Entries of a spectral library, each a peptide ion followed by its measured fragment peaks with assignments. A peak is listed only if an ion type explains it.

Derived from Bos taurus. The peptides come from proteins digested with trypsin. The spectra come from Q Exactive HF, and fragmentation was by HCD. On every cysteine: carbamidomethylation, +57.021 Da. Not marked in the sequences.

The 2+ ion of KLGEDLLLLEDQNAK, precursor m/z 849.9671
147.112 / 79 [y1+] | 242.187 / 29 [b2+] | 457.243 / 26 [y8-NH3++] | 460.250 / 30 [y4+] | 543.277 / 30 [b5+]
575.281 / 100 [y5+] | 686.321 / 30 [y6-H2O+] | 704.331 / 52 [y6+] | 769.448 / 40 [b7+] | 817.405 / 40 [y7+]
882.530 / 47 [b8+] | 930.490 / 45 [y8+] | 1043.563 / 39 [y9+] | 1457.751 / 25 [y13+]
How sure: very high, 99%

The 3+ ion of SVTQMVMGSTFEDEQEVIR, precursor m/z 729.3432
159.113 / 60 [a2+] | 173.129 / 22 [internal-VT-CO] | 175.119 / 100 [y1+] | 187.108 / 59 [b2+] | 189.070 / 18 [internal-MG]
201.123 / 26 [internal-VT] | 230.114 / 44 [internal-TQ] | 249.124 / 21 [internal-TF] | 277.120 / 21 [internal-FE] | 288.202 / 44 [y2+]
359.173 / 18 [internal-QMV] | 387.269 / 38 [y3+] | 516.314 / 42 [y4+] | 529.245 / 20 [b5-H2O+] | 628.311 / 31 [b6-H2O+]
644.371 / 59 [y5+] | 773.422 / 34 [y6+] | 888.438 / 95 [y7+] | 1017.487 / 58 [y8+] | 1164.550 / 30 [y9+]
How sure: very high, 99%

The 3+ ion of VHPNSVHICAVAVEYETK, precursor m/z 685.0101
147.113 / 10 [y1+] | 171.113 / 5 [internal-AV] | 209.140 / 25 [a2+] | 212.102 / 4 [internal-PN] | 230.150 / 3 [y2-H2O+]
237.135 / 100 [b2+] | 248.160 / 19 [y2+] | 281.126 / 4 [internal-PNS-H2O] | 299.134 / 7 [internal-PNS] | 359.192 / 3 [y3-H2O+]
398.202 / 3 [internal-PNSV] | 507.267 / 4 [a5+] | 535.260 / 12 [b5+] | 540.265 / 10 [y4+] | 648.345 / 9 [internal-PNSVHI]
669.306 / 7 [y5+] | 748.377 / 13 [b14-H2O++] | 768.365 / 5 [y6+] | 839.416 / 10 [y7+] | 908.949 / 19 [y16++]
938.471 / 4 [y8+] | 1009.522 / 5 [y9+] | 1169.545 / 13 [y10+] | 1282.627 / 5 [y11+] | 1419.683 / 7 [y12+]
How sure: very high, 99%

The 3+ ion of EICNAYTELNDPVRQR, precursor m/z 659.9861
158.092 / 23 [y1-NH3+] | 175.119 / 100 [y1+] | 215.139 / 79 [a2+] | 225.124 / 13 [b2-H2O+] | 243.135 / 23 [b2+]
328.204 / 28 [y5++] | 346.118 / 13 [internal-CNA] | 385.152 / 18 [b3-H2O+] | 499.287 / 12 [y8++] | 570.230 / 20 [b5-H2O+]
614.322 / 19 [y10++] | 614.824 / 22 [y10++ isotope] | 655.405 / 40 [y5+] | 695.856 / 38 [y11++] | 731.370 / 18 [y12++]
788.394 / 33 [y13++] | 868.416 / 25 [y14++]
How sure: very high, 99%